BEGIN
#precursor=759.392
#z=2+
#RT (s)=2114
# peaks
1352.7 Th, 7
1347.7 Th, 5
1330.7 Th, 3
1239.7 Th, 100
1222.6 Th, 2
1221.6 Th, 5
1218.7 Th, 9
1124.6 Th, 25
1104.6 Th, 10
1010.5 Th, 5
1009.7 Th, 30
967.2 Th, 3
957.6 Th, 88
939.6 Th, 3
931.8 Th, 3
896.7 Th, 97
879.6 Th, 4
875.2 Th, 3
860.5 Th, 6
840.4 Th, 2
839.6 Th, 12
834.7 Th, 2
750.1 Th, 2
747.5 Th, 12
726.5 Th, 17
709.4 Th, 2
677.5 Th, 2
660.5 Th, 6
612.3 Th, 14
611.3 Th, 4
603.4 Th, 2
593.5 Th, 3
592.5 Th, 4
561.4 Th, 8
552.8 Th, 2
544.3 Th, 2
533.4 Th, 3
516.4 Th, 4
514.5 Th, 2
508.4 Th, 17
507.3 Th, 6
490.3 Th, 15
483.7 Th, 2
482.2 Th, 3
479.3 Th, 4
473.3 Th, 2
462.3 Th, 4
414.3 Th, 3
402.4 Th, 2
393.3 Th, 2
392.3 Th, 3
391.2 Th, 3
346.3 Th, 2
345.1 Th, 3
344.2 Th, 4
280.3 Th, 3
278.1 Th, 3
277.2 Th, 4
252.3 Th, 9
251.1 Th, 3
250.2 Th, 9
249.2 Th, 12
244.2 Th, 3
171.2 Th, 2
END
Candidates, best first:
1) AVENFPISGIPMSR [99%]
Formula: C67H108N18O20S
Calculated mass: 1516.7708 Da
Intensity explained: 45%
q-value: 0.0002
Observed mass: 1516.769 Da
Peak labels:
| m/z | ion |
|---|---|
| 171.2 | b2 |
| 244.2 | y2-H2O |
| 393.3 | y3 |
| 414.3 | b4 |
| 473.3 | y4-NH3 |
| 479.3 | y9++ |
| 490.3 | y4 |
| 533.4 | a5 |
| 544.3 | b5-NH3 |
| 552.8 | y10++ |
| 561.4 | b5 |
| 603.4 | y5 |
| 660.5 | y6 |
| 747.5 | y7 |
| 860.5 | y8 |
| 939.6 | y9-H2O |
| 957.6 | y9 |
| 1104.6 | y10 |
| 1218.7 | y11 |
| 1239.7 | b12-NH3 |
| 1330.7 | y12-NH3 |
| 1347.7 | y12 |

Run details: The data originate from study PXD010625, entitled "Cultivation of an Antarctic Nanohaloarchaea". The sample: run type: fraction series; organism: Candidatus Nanohaloarchaeum antarcticus with Halorubrum lacusprofundi (enrichment co-culture); material: cells (whole cell protein extract); extract: SDS-PAGE gel slice, in-gel trypsin digest; fraction: gel slice 52-95 kDa. Digestion protease: trypsin. MS/MS acquired on Orbitrap Fusion Lumos. MS2 resolution: low (0.5 m/z tolerance).